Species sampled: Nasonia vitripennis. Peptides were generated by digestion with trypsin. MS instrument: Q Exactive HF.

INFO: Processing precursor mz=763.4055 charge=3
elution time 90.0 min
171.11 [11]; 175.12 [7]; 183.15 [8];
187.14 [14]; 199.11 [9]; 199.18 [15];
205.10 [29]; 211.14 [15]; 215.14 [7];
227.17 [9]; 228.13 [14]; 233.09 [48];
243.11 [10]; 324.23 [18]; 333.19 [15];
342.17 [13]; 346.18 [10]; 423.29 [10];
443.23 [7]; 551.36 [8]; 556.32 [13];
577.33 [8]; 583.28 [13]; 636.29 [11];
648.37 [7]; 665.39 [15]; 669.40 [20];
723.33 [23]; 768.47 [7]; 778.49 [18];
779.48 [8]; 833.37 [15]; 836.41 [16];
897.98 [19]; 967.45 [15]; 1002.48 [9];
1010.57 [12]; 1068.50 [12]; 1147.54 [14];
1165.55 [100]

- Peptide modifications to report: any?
  Modifications to report: none.

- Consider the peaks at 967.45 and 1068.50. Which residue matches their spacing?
  The match is threonine (T): gap 101.05, residue mass 101.05.

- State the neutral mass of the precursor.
  2287.195 Da, the result of (m/z minus 1.00728) times 3.

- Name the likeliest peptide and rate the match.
  TMLPLIVQNIPTMLSSTDWK
Estimated confidence: 99%

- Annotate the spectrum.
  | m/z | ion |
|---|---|
| 171.11 | internal-PT-28 |
| 183.15 | internal-LP-28 |
| 199.11 | internal-PT |
| 199.18 | internal-LI-28 |
| 205.10 | a2 |
| 211.14 | internal-LP |
| 227.17 | internal-LI |
| 228.13 | internal-VQ |
| 233.09 | b2 |
| 243.11 | internal-QN |
| 324.23 | internal-LPL |
| 333.19 | y2 |
| 342.17 | internal-VQN |
| 346.18 | b3 |
| 423.29 | internal-PLIV |
| 443.23 | b4 |
| 551.36 | internal-PLIVQ |
| 556.32 | b5 |
| 583.28 | y10^2 |
| 636.29 | y5 |
| 665.39 | internal-PLIVQN |
| 669.40 | b6 |
| 723.33 | y6 |
| 768.47 | b7 |
| 836.41 | y7 |
| 967.45 | y8 |
| 1010.57 | b9 |
| 1068.50 | y9 |
| 1147.54 | y10-18 |
| 1165.55 | y10 |

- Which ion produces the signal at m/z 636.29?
  m/z 636.29 is assigned as y5, that is, the last 5 residues (STDWK), charge 1+.

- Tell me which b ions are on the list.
  b2, b3, b4, b5, b6, b7 and b9.

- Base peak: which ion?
  You are looking at y10 at m/z 1165.55, which corresponds to the last 10 residues (PTMLSSTDWK), charge 1+.